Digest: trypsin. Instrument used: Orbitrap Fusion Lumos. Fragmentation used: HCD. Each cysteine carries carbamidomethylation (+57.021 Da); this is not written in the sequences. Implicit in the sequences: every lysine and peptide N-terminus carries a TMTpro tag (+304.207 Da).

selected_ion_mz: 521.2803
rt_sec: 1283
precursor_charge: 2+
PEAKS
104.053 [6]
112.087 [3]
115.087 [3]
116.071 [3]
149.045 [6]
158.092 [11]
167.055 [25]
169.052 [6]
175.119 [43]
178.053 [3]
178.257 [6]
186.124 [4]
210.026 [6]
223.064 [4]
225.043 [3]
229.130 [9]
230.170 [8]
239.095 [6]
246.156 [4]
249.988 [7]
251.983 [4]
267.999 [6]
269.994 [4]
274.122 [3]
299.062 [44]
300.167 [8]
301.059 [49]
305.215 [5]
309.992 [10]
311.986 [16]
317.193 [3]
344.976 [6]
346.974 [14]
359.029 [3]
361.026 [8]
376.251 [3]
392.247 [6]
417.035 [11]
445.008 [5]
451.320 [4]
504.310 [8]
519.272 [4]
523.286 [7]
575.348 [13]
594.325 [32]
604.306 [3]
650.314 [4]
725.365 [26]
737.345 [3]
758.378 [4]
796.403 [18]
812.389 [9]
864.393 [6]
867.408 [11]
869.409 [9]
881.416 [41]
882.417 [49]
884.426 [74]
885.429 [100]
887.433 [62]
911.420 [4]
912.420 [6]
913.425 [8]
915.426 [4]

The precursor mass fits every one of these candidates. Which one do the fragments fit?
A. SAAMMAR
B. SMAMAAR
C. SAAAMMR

SMAMAAR, labeled B.

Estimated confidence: very high, 99%
Ion assignments:
* 175.119 = y1 +R
* 246.156 = y2 +A
* 317.193 = y3 +A
* 519.272 = y5 +AM
* 650.314 = y6 +M
* 392.247 = b1 +S
* 523.286 = b2 +M
* 594.325 = b3 +A
* 725.365 = b4 +M
* 796.403 = b5 +A
* 158.092 = y1-NH3
* 229.130 = y2-NH3
* 300.167 = y3-NH3
* 274.122 = int AMA
* 104.053 = immonium M
* 112.087 = immonium R-NH3
* 305.215 = whole tag